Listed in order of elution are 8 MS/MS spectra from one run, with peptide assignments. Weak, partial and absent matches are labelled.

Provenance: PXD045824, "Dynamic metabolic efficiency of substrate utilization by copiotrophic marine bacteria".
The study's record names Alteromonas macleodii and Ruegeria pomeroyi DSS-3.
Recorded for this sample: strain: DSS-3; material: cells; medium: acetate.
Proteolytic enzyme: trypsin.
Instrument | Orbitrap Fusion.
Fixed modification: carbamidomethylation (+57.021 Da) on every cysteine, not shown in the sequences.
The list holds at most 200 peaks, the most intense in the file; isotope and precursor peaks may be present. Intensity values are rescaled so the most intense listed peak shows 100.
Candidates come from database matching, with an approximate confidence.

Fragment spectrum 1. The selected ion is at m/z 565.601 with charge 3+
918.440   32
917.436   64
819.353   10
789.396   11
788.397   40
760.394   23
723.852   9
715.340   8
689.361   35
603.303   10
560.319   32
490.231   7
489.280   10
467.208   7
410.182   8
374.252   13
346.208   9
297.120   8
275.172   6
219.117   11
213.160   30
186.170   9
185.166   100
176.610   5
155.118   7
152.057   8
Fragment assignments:
- 374.25: y3+ +KAR
- 489.28: y4+ +D
- 560.32: y5+ +A
- 689.36: y6+ +E
- 760.39: y7+ +A
- 723.85: y13++
- 490.23: b4+
- 819.35: b7+ +AEE
- 410.18: b7++
- 467.21: b8++ +N
- 715.34: y13-NH3++
- 219.12: a2+
Plausible peptides:
* M[Oxidation]VKDAEENAEADKAR as its M+2 isotope	secure
PTMs: oxidation on M1 | Intensity explained: 34% | Protein: Chaperone protein DnaK (dnaK, Q5LWJ6) | Taxon: Ruegeria pomeroyi | Residues the ladder does not order: M1-V2, K3-D4, A5-E7, K13-R15

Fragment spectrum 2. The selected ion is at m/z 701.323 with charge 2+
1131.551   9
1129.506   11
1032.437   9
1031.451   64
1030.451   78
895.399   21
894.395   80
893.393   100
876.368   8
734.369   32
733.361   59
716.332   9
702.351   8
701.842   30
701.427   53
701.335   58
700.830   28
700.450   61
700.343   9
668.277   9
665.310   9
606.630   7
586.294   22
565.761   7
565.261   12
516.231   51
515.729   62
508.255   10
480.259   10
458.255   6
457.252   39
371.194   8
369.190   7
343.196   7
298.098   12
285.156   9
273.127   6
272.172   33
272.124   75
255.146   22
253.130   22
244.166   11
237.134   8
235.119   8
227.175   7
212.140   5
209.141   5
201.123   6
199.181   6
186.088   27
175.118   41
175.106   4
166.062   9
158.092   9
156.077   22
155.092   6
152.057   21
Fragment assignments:
- 175.12: y1+ +R
- 272.17: y2+ +P
- 457.25: y4+ +AN
- 586.29: y5+ +E
- 733.36: y6+ +F
- 893.39: y7+ +C
- 1030.45: y8+ +H
- 515.73: y8++
- 1129.51: y9+ +V
- 565.26: y9++
- 665.31: y11++ +AE
- 272.12: b3+ +AAE
- 371.19: b4+ +V
- 508.26: b5+ +H
- 668.28: b6+ +C
- 158.09: y1-NH3+
- 255.15: y2-NH3+
- 369.19: y3-NH3+
- 716.33: y6-NH3+
- 876.37: y7-NH3+
- 343.20: a4+
- 480.26: a5+
- 186.09: internal-AN
- 209.14: internal-VH-CO
- 237.13: internal-VH
- 298.10: internal-HC
- 273.13: b3+ iso1
- 458.26: y4+ iso1
- 516.23: y8++ iso1
- 565.76: y9++ iso1
- 734.37: y6+ iso1
- 894.40: y7+ iso1
- 895.40: y7+ iso2
- 1031.45: y8+ iso1
Plausible peptides:
* AAEVHCFEANPR as its M+1 isotope	secure
PTMs: only the fixed ones | Intensity explained: 70% | Protein: Methyltransferase, FkbM family (SPO2650, Q5LQ46) | Taxon: Ruegeria pomeroyi | Residues the ladder does not order: A2-E3, A9-N10

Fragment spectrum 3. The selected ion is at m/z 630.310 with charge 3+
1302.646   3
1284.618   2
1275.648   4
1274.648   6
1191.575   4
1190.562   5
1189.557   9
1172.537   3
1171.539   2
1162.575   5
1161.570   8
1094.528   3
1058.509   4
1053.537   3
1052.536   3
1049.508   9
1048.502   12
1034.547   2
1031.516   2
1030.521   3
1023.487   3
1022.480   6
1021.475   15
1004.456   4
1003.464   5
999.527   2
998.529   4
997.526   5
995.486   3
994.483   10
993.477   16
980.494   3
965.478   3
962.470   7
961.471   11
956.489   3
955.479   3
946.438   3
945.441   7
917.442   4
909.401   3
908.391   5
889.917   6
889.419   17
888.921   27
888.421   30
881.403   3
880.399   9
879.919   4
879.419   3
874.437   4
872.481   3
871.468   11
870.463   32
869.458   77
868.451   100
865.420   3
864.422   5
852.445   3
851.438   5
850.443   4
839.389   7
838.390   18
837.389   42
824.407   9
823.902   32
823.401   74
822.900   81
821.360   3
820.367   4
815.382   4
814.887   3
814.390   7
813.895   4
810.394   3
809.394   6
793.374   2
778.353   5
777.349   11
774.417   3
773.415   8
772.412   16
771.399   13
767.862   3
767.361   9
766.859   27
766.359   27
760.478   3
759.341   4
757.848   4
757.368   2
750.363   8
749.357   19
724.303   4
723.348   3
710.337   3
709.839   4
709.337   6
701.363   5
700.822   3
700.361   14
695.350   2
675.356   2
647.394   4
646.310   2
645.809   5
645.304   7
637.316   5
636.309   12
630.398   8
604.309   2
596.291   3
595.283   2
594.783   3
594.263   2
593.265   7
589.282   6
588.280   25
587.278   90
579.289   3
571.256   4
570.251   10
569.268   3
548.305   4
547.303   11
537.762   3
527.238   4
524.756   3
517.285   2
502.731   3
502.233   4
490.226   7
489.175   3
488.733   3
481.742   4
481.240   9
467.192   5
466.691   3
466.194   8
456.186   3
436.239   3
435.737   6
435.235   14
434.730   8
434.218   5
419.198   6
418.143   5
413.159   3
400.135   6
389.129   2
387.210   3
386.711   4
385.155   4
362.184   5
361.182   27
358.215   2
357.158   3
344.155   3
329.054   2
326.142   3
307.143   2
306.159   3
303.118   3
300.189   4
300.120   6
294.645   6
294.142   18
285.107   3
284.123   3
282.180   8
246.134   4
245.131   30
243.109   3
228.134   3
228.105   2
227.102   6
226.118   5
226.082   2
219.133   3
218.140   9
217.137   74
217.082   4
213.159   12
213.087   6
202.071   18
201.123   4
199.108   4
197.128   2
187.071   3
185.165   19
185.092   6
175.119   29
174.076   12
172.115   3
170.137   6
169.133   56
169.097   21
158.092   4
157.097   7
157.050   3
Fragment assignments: no ion series assigned
Plausible peptides: no confident match

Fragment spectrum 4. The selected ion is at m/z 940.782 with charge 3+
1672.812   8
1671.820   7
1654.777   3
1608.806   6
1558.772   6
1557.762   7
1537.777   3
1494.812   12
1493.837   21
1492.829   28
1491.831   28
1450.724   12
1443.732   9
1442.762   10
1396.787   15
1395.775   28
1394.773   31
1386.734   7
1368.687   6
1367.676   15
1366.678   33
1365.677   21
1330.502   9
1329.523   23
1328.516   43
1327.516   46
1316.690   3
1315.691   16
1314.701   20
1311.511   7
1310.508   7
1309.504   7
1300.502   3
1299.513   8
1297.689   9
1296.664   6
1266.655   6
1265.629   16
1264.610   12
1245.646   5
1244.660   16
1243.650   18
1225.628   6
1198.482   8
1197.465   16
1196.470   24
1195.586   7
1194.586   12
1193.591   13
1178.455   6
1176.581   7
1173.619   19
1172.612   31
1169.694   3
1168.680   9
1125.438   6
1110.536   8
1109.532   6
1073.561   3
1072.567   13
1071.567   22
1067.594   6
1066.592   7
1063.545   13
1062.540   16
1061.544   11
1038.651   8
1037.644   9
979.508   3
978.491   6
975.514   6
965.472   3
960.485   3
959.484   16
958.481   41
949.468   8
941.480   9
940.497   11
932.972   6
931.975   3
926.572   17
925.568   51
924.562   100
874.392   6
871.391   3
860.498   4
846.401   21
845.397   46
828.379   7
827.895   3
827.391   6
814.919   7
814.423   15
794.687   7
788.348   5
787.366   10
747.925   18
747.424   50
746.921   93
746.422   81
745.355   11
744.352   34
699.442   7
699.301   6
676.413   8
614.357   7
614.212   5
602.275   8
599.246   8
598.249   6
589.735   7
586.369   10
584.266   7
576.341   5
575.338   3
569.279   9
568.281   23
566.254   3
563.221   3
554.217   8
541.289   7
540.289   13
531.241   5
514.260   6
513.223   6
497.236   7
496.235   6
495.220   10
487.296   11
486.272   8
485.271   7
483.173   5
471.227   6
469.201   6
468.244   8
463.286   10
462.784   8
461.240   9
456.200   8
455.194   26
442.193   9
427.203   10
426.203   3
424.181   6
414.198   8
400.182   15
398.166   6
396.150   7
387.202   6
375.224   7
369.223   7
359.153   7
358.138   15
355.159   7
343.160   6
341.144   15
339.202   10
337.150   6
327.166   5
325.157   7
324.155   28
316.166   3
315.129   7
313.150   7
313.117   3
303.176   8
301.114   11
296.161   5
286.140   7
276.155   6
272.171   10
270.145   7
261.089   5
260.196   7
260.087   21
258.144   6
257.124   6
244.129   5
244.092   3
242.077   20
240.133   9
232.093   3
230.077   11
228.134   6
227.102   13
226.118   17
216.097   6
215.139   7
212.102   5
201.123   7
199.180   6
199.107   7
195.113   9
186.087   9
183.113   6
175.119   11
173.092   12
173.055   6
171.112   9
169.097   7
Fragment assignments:
- 175.12: y1+ +R
- 303.18: y2+ +Q
- 487.30: y4+ +AI
- 586.37: y5+ +V
- 699.44: y6+ +L
- 924.56: y8+ +PQ
- 462.78: y8++
- 1037.64: y9+ +L
- 1168.68: y10+ +M
- 1394.77: y12+ +PE
- 1491.83: y13+ +P
- 746.42: y13++
- 1125.44: b10+
- 563.22: b10++
- 1196.47: b11+ +A
- 1327.52: b12+ +M
- 576.34: y10-NH3++
- 554.22: b5-H2O+
- 1178.46: b11-H2O+
- 589.74: b11-H2O++
- 1309.50: b12-H2O+
- 173.09: a2+
- 1299.51: a12+
- 315.13: internal-ADQ
- 324.16: internal-PPE
- 339.20: internal-LPQ
- 455.19: internal-MPPE
- 471.23: internal-PEML
- 483.17: internal-AHCN
- 568.28: internal-PPEML
- 325.16: internal-PPE iso1
- 456.20: internal-MPPE iso1
- 463.29: y8++ iso1
- 746.92: y13++ iso1
- 747.42: y13++ iso2
- 747.93: y13++ iso3
- 925.57: y8+ iso1
- 926.57: y8+ iso2
- 1038.65: y9+ iso1
- 1197.47: b11+ iso1
- 1310.51: b12-H2O+ iso1
- 1311.51: b12-H2O+ iso2
- 1328.52: b12+ iso1
- 1329.52: b12+ iso2
- 1395.78: y12+ iso1
- 1396.79: y12+ iso2
- 1492.83: y13+ iso1
- 1493.84: y13+ iso2
Plausible peptides:
* EADQQAAHCNAMPPEMLPQLVAIQR as its M+2 isotope	probable
PTMs: only the fixed ones | Intensity explained: 42% | Protein: Haem-binding uptake Tiki superfamily ChaN domain-containing protein (SPO0407, Q5LWD5) | Taxon: Ruegeria pomeroyi | Residues the ladder does not order: E1-N10, P14-E15, P18-Q19, A22-I23

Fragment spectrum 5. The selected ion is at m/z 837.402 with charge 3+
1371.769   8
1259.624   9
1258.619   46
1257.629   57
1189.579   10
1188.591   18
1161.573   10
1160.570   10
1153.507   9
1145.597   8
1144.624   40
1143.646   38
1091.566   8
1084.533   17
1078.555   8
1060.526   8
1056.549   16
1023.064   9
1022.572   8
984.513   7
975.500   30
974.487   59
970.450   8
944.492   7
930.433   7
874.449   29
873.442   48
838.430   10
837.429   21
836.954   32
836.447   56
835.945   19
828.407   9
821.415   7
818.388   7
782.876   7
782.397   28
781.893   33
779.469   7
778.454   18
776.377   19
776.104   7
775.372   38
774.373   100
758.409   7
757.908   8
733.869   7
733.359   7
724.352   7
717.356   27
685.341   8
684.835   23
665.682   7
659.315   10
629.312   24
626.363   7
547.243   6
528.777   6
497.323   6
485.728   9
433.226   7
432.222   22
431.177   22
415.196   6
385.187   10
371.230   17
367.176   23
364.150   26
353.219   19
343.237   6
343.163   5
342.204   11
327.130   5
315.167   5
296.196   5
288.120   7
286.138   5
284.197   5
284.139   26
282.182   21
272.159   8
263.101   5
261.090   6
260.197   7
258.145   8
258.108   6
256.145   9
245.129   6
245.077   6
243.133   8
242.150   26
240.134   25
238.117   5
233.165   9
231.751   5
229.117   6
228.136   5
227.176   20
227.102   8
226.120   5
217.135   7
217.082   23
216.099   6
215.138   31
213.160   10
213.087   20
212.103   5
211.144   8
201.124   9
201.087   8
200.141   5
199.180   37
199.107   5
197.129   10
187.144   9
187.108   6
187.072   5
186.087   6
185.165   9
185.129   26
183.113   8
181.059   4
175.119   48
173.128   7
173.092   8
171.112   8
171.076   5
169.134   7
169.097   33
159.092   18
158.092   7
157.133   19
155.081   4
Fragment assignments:
- 175.12: y1+ +R
- 432.22: y3+ +QE
- 547.24: y4+ +D
- 717.36: y6+ +GL
- 774.37: y7+ +G
- 873.44: y8+ +V
- 974.49: y9+ +T
- 1160.57: y10+ +W
- 1257.63: y11+ +P
- 629.31: y11++
- 217.08: b2+ +TD
- 364.15: b3+ +F
- 158.09: y1-NH3+
- 415.20: y3-NH3+
- 228.14: internal-GGL
- 240.13: internal-TVG-H2O
- 258.15: internal-TVG
- 286.14: internal-ADV
- 288.12: internal-ESA
- 315.17: internal-TVGG
- 343.16: internal-GGLD
- 367.18: internal-PWT-H2O
- 385.19: internal-PWT
- 159.09: Imm-W
- 433.23: y3+ iso1
- 775.37: y7+ iso1
- 776.38: y7+ iso2
- 874.45: y8+ iso1
- 1161.57: y10+ iso1
Plausible peptides:
* TDFIESATTADVPWTVGGLDQER as its M+2 isotope	secure
PTMs: none | Intensity explained: 34% | Protein: Peptide O-xylosyltransferase (SPO0035, Q5LWI5) | Taxon: Ruegeria pomeroyi | Residues the ladder does not order: T1-D2, I4-V12, G18-L19, Q21-E22

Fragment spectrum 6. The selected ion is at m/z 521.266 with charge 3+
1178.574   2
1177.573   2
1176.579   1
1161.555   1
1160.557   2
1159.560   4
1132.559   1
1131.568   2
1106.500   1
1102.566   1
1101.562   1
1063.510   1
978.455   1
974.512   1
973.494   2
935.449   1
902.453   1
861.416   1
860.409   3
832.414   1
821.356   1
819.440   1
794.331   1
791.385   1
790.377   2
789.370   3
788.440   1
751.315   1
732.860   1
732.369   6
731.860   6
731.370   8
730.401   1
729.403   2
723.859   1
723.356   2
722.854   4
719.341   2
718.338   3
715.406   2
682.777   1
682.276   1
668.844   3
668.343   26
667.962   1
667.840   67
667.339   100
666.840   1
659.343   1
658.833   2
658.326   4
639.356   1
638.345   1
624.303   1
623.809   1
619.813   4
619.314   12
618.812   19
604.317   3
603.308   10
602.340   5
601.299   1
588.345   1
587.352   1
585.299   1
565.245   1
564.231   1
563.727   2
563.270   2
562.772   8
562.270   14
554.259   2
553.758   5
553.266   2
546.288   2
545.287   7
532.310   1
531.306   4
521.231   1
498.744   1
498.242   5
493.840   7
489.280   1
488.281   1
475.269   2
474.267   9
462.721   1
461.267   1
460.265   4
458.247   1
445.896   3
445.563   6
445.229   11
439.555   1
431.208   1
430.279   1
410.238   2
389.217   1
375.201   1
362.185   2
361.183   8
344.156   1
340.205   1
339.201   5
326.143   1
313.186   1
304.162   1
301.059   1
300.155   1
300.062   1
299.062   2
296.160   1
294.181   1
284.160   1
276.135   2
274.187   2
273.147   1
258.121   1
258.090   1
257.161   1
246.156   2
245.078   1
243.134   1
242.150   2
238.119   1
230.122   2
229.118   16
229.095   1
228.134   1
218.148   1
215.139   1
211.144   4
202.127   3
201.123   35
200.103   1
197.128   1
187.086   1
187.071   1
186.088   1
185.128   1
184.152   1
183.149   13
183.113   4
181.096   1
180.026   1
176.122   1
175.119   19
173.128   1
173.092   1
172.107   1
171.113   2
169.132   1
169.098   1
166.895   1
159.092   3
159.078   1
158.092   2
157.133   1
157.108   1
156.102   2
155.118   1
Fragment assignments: no ion series assigned
Plausible peptides: no confident match

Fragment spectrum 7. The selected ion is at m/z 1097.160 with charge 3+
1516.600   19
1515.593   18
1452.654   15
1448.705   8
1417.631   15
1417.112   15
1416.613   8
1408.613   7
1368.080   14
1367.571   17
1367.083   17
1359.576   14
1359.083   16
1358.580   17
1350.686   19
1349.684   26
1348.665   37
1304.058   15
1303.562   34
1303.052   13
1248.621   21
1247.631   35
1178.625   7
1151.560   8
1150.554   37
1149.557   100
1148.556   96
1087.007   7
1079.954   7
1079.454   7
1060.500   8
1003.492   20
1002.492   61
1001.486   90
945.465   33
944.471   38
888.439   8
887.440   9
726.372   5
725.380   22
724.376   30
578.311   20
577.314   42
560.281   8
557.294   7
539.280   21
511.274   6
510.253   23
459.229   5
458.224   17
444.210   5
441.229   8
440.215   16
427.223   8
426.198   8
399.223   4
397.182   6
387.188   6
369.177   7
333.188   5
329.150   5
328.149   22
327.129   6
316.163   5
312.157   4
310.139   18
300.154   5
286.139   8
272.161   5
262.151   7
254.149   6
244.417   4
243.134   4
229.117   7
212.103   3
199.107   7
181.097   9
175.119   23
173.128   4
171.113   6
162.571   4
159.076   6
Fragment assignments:
- 175.12: y1+ +R
- 262.15: y2+ +S
- 333.19: y3+ +A
- 577.31: y5+ +PF
- 724.38: y6+ +F
- 887.44: y7+ +Y
- 944.47: y8+ +G
- 1001.49: y9+ +G
- 1148.56: y10+ +F
- 1247.63: y11+ +V
- 1348.67: y12+ +T
- 1087.01: y20++
- 1303.05: y24++
- 1367.08: y25++ +Q
- 1416.61: y26++ +V
- 159.08: b2+ +GT
- 272.16: b3+ +I
- 387.19: b4+ +D
- 458.22: b5+ +A
- 557.29: b6+ +V
- 316.16: y3-NH3+
- 560.28: y5-NH3+
- 1358.58: y25-NH3++
- 254.15: b3-H2O+
- 369.18: b4-H2O+
- 440.22: b5-H2O+
- 539.28: b6-H2O+
- 171.11: internal-AV
- 181.10: internal-PT-H2O
- 199.11: internal-PT
- 229.12: internal-ID
- 286.14: internal-DAV
- 300.15: internal-IDA
- 399.22: internal-IDAV
- 459.23: b5+ iso1
- 725.38: y6+ iso1
- 888.44: y7+ iso1
- 1002.49: y9+ iso1
- 1003.49: y9+ iso2
- 1149.56: y10+ iso1
- 1150.55: y10+ iso2
- 1151.56: y10+ iso3
- 1303.56: y24++ iso1
- 1304.06: y24++ iso2
- 1359.08: y25-NH3++ iso1
- 1359.58: y25-NH3++ iso2
- 1417.11: y26++ iso1
Plausible peptides:
* GTIDAVQSDDDSMASPTEVTVFGGYFPFASR + a sodium ion in place of a proton (+21.982 Da) (site open)	probable
Protein: Bacterial extracellular solute-binding protein, family 7 (SPO2606, Q5LQ89) | Taxon: Ruegeria pomeroyi

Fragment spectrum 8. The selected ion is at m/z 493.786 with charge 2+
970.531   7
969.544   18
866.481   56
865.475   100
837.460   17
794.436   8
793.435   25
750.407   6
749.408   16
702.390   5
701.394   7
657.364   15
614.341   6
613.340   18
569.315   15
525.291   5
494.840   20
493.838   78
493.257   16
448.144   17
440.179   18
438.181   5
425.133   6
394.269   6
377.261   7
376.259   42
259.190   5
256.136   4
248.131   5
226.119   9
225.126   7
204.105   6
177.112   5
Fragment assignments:
- 701.39: y5+
- 569.32: b5+
- 793.44: b7-H2O+
- 794.44: b7-H2O+ iso1
Plausible peptides:
* GVQRQEIR as its M+1 isotope	uncertain